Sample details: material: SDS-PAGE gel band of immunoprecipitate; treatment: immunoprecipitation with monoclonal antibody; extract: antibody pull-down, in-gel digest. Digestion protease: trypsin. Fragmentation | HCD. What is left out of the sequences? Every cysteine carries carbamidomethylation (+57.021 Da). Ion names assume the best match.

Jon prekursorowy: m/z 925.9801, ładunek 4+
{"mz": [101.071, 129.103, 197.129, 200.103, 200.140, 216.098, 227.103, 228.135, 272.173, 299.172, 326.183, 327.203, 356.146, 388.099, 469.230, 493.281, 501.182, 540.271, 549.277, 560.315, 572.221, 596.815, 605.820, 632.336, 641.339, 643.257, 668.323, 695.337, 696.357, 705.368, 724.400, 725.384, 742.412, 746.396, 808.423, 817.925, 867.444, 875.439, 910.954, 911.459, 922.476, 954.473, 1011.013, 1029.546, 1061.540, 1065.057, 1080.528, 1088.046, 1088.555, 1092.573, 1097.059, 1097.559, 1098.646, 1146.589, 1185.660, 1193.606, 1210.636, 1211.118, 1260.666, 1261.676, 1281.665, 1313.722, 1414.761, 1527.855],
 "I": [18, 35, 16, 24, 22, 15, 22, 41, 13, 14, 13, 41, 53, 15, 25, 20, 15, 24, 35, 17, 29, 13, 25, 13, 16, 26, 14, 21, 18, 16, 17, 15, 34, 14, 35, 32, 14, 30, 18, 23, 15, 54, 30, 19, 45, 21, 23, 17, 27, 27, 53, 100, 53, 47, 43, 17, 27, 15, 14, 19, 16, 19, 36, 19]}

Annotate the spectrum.
1097.56 -> y21 2+ M+1, 954.47 -> y18 2+, 1097.06 -> y21 2+, 356.15 -> internal PEE, 1146.59 -> y22 2+, 1061.54 -> y20 2+, 228.14 -> internal QV, 549.28 -> b10 2+, 129.10 -> y1-H2O, 808.42 -> y7, 742.41 -> b7, 817.93 -> y15 2+, 1011.01 -> y19 2+, 875.44 -> y16 2+, 1088.56 -> y21-H2O 2+ M+1, 1210.64 -> b11, 1092.57 -> y10, 605.82 -> b11 2+, 469.23 -> internal PEEI, 540.27 -> b10-H2O 2+, 200.10 -> internal AQ, 911.46 -> y17 2+ M+1, 1080.53 -> b10-NH3, 200.14 -> internal QV-CO, 227.10 -> internal PE, 1065.06 -> y21-CH4SO 2+, 695.34 -> y6, 493.28 -> y4, 1029.55 -> y20-CH4SO 2+, 101.07 -> a1, 696.36 -> b13-H2O 2+, 910.95 -> y17 2+, 1193.61 -> b11-NH3, 724.40 -> b7-H2O, 1088.05 -> y21-H2O 2+, 1281.67 -> b12, 197.13 -> internal PV, 705.37 -> b13 2+, 641.34 -> b12 2+, 725.38 -> b7-NH3, 922.48 -> y18-CH4SO 2+, 216.10 -> b2, 746.40 -> b14-NH3 2+, 668.32 -> internal PEEIAQ, 299.17 -> internal AQV, 596.82 -> b11-H2O 2+, 326.18 -> b3-H2O, 632.34 -> b12-H2O 2+

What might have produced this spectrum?
1. QSKPVTTPEEIAQVATISAN[Deamidated]GDKEIGNIISDAM[Oxidation]KK (confidence 0.98)